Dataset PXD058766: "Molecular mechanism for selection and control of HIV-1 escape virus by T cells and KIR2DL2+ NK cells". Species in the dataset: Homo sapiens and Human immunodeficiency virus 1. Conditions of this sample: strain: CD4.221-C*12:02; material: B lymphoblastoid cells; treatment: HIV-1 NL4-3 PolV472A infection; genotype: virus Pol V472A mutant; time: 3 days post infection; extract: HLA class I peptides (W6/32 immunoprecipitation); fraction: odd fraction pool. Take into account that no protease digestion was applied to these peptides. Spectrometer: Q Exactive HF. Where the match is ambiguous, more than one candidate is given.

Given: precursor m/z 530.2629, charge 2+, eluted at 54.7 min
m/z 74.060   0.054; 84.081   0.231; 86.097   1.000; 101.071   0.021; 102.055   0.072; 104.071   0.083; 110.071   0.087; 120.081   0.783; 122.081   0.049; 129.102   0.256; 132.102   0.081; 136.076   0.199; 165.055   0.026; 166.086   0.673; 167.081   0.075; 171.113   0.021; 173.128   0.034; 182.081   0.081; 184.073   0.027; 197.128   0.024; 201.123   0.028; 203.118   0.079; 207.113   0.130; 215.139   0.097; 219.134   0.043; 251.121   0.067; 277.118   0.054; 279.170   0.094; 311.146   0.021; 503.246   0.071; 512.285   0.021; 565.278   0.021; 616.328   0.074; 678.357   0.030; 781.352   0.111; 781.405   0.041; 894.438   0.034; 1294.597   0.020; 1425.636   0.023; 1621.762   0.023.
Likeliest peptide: FMKASSELF
Probability correct: 0.99
Mods: none | Mass error: +0.5 ppm | Matched intensity: 63% | From protein: Hydroxymethylglutaryl-CoA synthase, cytoplasmic (HMGCS1, Q01581) | Position in protein: 319-327 | Precursor neutral mass: 1058.511 Da | Order not shown by the fragments: F1-M2, K3-S5, S6-E7
Ion assignments:
imm K-NH3 84.08
imm L/I 86.10
imm E 102.06
imm F 120.08
y1 166.09
a2 251.12
y2 279.17
b5 565.28
b7 781.35
y7 781.41
b8 894.44